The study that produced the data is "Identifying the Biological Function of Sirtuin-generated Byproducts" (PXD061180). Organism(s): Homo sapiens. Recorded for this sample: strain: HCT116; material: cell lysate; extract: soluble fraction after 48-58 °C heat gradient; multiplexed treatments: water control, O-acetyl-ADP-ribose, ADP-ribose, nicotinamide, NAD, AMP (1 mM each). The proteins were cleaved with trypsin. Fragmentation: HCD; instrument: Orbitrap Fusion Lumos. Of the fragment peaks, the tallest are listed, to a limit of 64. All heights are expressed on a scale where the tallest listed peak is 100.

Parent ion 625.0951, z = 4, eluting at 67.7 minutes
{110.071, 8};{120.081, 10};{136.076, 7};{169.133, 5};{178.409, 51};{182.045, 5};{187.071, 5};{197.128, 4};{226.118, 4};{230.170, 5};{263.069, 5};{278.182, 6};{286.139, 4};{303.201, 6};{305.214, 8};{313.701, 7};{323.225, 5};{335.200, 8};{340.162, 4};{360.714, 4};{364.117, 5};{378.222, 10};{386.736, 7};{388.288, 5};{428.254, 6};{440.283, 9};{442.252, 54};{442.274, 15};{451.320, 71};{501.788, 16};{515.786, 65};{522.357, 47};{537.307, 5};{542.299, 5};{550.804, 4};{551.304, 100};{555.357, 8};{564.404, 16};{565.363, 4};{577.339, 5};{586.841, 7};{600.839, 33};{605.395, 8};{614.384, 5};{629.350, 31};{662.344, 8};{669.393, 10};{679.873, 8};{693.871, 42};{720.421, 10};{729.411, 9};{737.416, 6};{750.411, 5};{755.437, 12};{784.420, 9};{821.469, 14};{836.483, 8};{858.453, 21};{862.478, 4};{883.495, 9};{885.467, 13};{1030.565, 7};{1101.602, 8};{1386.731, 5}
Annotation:
ion	m/z
b7²⁺	551.304
y1	451.320
b6²⁺	515.786
b5²⁺	442.252
y2	522.357
b10²⁺	693.871
b8²⁺	600.839
b9²⁺	629.350
b1	442.274
y5-CH4SO	821.469
y5	885.467
b4	755.437
imm(F)	120.081
y3	669.393
y4-CH4SO	720.421
b4²⁺	378.222
b5	883.495
y4	784.420
b7	1101.602
y3-CH4SO	605.395
imm(H)	110.071
y3²⁺	335.200
cleaved tag	305.214
b2	555.357
b6	1030.565
b3²⁺	313.701
y3-CH4SO²⁺	303.201
b2²⁺	278.182
internal DM(ox)	263.069
b11²⁺	750.411
internal TDM(ox)	364.117
internal GE	187.071
b7-H2O²⁺	542.299
b10	1386.731
internal VGE	286.139
Best match: (tmtpro)-HLAEQFAVGEIITDM(ox)AK(tmtpro)
Certainty: secure
Mods: a TMTpro tag on the N-terminus, oxidation on M15 and a TMTpro tag on K17
Elemental formula: C99[13C]14H183N23[15N]4O33S
Calculated monoisotopic mass: 2496.3543 Da
Precursor mass error: -1.2 ppm
Matched intensity: 73%
Protein: Serine/threonine-protein kinase VRK1 (VRK1, Q99986)
Position in protein: 18-34
Neutral mass: 2496.351 Da
Residues whose order the peaks leave open: none